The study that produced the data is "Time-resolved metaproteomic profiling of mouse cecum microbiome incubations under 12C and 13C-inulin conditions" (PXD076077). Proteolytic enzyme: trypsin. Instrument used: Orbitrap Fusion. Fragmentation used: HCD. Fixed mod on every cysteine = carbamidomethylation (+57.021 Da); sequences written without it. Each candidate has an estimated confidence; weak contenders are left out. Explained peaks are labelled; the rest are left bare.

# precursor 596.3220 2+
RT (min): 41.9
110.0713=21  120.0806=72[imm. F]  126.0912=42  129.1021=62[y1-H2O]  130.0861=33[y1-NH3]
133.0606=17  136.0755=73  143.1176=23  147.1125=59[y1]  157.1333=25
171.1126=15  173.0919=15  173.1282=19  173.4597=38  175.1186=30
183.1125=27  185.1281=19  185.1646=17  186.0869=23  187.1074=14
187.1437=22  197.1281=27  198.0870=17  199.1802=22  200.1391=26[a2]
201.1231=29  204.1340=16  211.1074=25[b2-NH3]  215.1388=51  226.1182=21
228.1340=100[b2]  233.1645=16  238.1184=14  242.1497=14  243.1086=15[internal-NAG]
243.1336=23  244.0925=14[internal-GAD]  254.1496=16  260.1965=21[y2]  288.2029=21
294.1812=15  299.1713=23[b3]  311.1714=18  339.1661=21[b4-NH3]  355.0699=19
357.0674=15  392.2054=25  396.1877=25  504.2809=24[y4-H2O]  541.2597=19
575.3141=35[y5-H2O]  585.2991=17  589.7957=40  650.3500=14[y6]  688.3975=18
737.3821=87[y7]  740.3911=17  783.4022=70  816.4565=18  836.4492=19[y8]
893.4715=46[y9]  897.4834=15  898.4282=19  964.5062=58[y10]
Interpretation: LNAGVSGADFLK
Confidence in the match: 0.99
Competing matches: -
Modifications: none; Error: -0.1 ppm; Matched intensity: 41%; Cleavages seen: 7 of 11; Precursor neutral mass: 1190.629 Da; Order not fixed by the main ion series: L1-N2, G7-F10